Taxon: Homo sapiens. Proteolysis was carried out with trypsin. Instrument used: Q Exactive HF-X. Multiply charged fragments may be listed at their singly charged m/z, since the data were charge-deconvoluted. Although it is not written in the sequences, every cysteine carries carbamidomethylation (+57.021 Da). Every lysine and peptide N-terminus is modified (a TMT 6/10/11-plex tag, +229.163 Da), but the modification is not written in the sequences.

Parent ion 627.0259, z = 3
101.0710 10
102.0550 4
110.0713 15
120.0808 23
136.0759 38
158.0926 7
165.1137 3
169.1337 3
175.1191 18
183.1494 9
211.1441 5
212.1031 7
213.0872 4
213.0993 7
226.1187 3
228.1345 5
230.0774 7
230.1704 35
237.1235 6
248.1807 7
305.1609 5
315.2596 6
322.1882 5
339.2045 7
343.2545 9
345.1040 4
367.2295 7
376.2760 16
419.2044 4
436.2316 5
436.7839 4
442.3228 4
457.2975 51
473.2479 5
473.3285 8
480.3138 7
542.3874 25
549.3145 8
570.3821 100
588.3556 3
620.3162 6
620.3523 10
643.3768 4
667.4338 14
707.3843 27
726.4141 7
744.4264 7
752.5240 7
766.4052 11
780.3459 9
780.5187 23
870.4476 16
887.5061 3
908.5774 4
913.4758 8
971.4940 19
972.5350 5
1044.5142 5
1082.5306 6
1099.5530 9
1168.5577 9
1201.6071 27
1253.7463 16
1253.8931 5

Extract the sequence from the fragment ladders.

The uncharged mass of the precursor at m/z 627.0259 (3+) is 1878.056 Da.

The y series goes from the C-terminus, and its starting value is water plus a proton (19.018):
y1 175.1191: +156.1013 = R
y2 322.1882: +147.0691 = F
y3 436.2316: +114.0434 = N
y4 549.3145: +113.0829 = L/I
y5 620.3523: +71.0378 = A
y6 707.3843: +87.0320 = S
y7 870.4476: +163.0633 = Y
y8 971.4940: +101.0464 = T
y9 1099.5530: +128.0590 = Q
Intact peptide (MH+) less the final y ion: 779.51 = an open gap

b series read N-terminus first; origin at a proton (1.007):
b1 343.2545: +342.2472 = L/I with the terminal +229.16
b2 457.2975: +114.0430 = N
b3 570.3821: +113.0846 = L/I
b4 667.4338: +97.0517 = P
b5 780.5187: +113.0849 = L/I
b6 908.5774: +128.0587 = Q

Sequence matched: INLPIQTYSALNFR (theoretical mass 1878.057 Da). The masses do not tell L from I, so that choice is not read from the ladders.

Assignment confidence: 0.99
Fragment assignments:
m/z 101.07: immonium Q
m/z 120.08: immonium F
m/z 136.08: immonium Y
m/z 158.09: y1-NH3
m/z 175.12: y1
m/z 183.15: LP-CO internal
m/z 211.14: LP internal
m/z 228.13: NL internal
m/z 230.17: intact tag
m/z 305.16: y2-NH3
m/z 315.26: a1
m/z 322.19: y2
m/z 339.20: PIQ internal
m/z 343.25: b1
m/z 419.20: y3-NH3
m/z 436.23: y3
m/z 457.30: b2
m/z 542.39: a3
m/z 549.31: y4
m/z 570.38: b3
m/z 620.35: y5
m/z 667.43: b4
m/z 707.38: y6
m/z 752.52: a5
m/z 780.52: b5
m/z 870.45: y7
m/z 908.58: b6
m/z 971.49: y8
m/z 1082.53: y9-NH3
m/z 1099.55: y9